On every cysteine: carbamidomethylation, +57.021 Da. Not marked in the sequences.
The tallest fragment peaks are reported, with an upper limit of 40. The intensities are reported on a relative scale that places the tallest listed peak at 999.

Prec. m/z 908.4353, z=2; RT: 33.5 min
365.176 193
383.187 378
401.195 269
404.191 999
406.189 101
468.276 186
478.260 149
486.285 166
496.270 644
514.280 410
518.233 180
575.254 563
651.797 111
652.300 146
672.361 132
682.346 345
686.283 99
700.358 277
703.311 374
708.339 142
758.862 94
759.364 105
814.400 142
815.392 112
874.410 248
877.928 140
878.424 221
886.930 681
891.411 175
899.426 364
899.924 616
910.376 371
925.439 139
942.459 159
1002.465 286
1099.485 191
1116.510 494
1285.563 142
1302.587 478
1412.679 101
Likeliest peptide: EGLTIWNQK(carb)QGNPCK (prob. 0.90)
Modifications: carbamylation on K9 | Theoretical neutral mass: 1814.8734 Da | Error: -9.5 ppm | Share of listed intensity explained: 78% | Backbone bonds with an ion: 10 of 14 | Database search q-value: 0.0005
Peak identities: 383.187 [b4-H2O]; 401.195 [b4]; 404.191 [y3]; 486.285 [a5]; 496.270 [b5-H2O]; 514.280 [b5]; 518.233 [y4]; 575.254 [y5]; 651.797 [y10++]; 652.300 [y10++ isotope]; 672.361 [a6]; 682.346 [b6-H2O]; 686.283 [y6-NH3]; 700.358 [b6]; 703.311 [y6]; 708.339 [y11++]; 758.862 [y12++]; 759.364 [y12++ isotope]; 814.400 [b7]; 874.410 [y7]; 899.426 [parent-H2O++]; 899.924 [parent-NH3++]; 942.459 [b8]; 1002.465 [y8]; 1099.485 [y9-NH3]; 1116.510 [y9]; 1285.563 [y10-NH3]; 1302.587 [y10]; 1412.679 [b12]

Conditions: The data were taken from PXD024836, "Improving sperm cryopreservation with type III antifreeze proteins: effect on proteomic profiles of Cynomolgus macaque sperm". Experimental condition: organism: Macaca fascicularis; material: sperm. Digestion protease: trypsin. Run on timsTOF Pro.